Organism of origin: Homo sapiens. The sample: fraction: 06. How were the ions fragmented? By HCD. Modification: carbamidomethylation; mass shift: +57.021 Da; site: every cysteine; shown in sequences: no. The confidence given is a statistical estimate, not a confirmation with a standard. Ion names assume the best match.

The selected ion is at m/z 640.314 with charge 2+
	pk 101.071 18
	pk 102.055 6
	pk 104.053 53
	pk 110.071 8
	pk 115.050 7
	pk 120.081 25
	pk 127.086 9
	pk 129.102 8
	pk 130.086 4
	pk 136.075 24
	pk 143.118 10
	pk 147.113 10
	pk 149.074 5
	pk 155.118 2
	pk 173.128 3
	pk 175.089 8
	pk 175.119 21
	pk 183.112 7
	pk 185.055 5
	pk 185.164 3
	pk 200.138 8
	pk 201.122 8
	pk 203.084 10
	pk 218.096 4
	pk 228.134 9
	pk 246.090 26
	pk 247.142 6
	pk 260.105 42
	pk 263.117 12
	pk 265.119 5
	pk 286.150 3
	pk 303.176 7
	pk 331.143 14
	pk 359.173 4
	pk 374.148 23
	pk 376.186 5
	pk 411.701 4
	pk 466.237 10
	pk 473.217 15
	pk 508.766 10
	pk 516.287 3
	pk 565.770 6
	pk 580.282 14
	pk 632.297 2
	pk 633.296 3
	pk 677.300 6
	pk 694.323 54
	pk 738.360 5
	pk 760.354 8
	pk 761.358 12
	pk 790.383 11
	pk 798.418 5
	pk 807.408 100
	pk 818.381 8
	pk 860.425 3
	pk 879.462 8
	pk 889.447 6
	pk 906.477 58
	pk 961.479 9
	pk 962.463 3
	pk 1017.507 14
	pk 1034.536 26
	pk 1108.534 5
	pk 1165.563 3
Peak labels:
- 101.07: immonium Q
- 104.05: immonium M
- 115.05: b1
- 136.08: immonium Y
- 175.12: y1
- 200.14: int QV-CO
- 218.10: a2
- 228.13: int QV
- 246.09: b2
- 260.11: int MQ
- 286.15: y2-NH3
- 303.18: y2
- 359.17: int MQV
- 374.15: b3
- 466.24: y3
- 473.22: b4
- 580.28: y4
- 677.30: y5-NH3
- 694.32: y5
- 790.38: y6-NH3
- 807.41: y6
- 889.45: y7-NH3
- 906.48: y7
- 1017.51: y8-NH3
- 1034.54: y8
- 1165.56: y9
Candidates:
  [+43.0058]-AMQVINNYQR (confidence 0.99)
Modified residues: carbamylation on the N-terminus
Calculated mass: 1278.6139 Da
Stretches of unproven order: none